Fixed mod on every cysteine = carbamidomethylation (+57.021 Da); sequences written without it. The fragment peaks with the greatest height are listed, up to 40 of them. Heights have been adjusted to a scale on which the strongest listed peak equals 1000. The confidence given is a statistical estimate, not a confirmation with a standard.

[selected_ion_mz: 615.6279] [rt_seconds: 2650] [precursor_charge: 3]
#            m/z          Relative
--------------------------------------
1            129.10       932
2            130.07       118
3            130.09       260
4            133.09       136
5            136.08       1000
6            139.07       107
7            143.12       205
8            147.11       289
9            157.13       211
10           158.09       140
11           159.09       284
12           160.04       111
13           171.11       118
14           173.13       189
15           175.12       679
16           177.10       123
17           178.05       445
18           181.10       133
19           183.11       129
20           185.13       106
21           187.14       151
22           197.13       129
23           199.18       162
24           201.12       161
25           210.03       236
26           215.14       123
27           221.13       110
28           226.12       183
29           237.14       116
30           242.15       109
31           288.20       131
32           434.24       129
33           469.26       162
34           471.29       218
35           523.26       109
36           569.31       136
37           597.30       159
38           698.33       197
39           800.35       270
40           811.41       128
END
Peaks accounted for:
mz,ion
175.12,y1+
469.26,y3+
698.33,y5+
811.41,y6+
523.26,y8++
800.35,b7+
158.09,y1-NH3+
237.14,b2-NH3+
136.08,imm Y
Best candidate: RPESQSDYALNDFFR
Match confidence: strong
Not ruled out: none close
PTMs: none | Elemental formula: C81H117N23O27 | Intensity explained: 32% | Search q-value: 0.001 | Measured neutral mass: 1843.862 Da

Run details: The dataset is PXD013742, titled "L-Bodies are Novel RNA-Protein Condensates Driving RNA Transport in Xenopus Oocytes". The sample is from Xenopus laevis. The sample: material: oocyte lysate, cross-linked, size-exclusion void-volume fractions; time: stage II oocyte. Protein cleavage by trypsin. Mass spectrometer used: Q Exactive.